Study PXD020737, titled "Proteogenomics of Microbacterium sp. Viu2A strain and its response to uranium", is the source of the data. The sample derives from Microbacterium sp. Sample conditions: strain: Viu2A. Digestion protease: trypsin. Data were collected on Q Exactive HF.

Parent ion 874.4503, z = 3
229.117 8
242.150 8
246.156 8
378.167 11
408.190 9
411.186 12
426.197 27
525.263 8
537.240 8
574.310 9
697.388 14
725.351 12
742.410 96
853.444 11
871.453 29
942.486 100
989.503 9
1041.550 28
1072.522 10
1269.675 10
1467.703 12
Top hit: QLDALGVEYTYVDLVAEPAAADVAK
Estimated confidence: good
Molecular formula: C118H185N27O40; Precursor error: +0.7 ppm; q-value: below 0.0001; From protein: Glutaredoxin family protein (NMQ05_02665, A0ACD4B7T9); Location: 26-50; Neutral mass: 2620.329 Da
Fragment assignments:
229.117 8 int. LD
242.150 8 b2
246.156 8 unknown
378.167 11 int. YVD
408.190 9 unknown
411.186 12 b4-NH3
426.197 27 int. PAAAD
525.263 8 int. PAAADV
537.240 8 unknown
574.310 9 y6
697.388 14 b7
725.351 12 unknown
742.410 96 y8
853.444 11 y9-H2O
871.453 29 y9
942.486 100 y10
989.503 9 b9
1041.550 28 y11
1072.522 10 b10-H2O
1269.675 10 y13
1467.703 12 b13